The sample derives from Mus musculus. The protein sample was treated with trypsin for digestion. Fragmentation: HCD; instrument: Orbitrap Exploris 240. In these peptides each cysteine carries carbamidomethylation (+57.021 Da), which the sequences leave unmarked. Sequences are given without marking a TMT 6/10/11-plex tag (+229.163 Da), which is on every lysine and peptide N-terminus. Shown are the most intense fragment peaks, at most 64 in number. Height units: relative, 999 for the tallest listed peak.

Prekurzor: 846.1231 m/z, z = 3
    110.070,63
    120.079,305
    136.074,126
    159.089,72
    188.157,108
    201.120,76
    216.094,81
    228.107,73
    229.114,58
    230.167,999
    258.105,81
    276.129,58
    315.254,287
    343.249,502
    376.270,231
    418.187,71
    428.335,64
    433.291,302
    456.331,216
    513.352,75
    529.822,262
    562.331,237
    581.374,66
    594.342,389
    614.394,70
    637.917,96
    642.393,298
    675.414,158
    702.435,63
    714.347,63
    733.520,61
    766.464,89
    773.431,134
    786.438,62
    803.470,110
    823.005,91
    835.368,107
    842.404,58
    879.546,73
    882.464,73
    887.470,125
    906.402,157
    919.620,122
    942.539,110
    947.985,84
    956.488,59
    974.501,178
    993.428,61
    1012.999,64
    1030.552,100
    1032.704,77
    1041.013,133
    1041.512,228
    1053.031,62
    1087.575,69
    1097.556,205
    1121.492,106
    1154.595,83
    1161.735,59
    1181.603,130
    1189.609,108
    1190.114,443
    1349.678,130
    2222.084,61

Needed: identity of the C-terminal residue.
Lysine, written K.

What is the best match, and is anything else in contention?
LIGEMNSLFDEVRQIEGK 99%

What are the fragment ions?
120.079  imm. F
201.120  int(SL)
229.114  int(EV)
230.167  whole tag
315.254  a1
343.249  b1
376.270  y1
428.335  a2
433.291  y2
456.331  b2
513.352  b3
529.822  y7^2+
562.331  y3
594.342  y8^2+
614.394  a4
642.393  b4
675.414  y4
773.431  b5
786.438  y5-NH3
803.470  y5
882.464  y13^2+
887.470  b6
942.539  y6-NH3
947.985  y14^2+
956.488  b7-H2O
974.501  b7
1041.013  y16^2+
1041.512  y16^2+ 13C
1087.575  b8
1097.556  y17^2+
1349.678  b10